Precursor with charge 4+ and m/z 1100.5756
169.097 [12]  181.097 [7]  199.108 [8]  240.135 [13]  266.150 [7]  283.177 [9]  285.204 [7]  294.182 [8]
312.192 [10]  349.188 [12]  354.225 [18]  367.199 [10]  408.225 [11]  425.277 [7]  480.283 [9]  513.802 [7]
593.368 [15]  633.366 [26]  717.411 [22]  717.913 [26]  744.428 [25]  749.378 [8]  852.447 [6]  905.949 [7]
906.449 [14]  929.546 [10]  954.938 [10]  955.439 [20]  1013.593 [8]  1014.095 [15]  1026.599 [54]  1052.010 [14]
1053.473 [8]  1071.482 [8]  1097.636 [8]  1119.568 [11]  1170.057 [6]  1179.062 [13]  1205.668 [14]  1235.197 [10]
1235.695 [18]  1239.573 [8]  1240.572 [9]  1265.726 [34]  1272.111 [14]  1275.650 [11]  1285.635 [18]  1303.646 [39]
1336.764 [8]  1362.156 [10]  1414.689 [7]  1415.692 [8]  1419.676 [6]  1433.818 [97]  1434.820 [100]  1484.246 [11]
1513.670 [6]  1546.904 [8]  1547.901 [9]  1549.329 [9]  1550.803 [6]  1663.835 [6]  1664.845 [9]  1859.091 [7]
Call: not identified
Precursor neutral mass: 4398.273 Da

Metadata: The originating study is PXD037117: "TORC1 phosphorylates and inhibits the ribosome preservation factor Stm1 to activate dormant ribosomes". Organisms in this study: Saccharomyces cerevisiae and Homo sapiens. Sample conditions: extract: phosphopeptides (Fe(III)-IMAC enrichment). MS instrument: Orbitrap Fusion Lumos.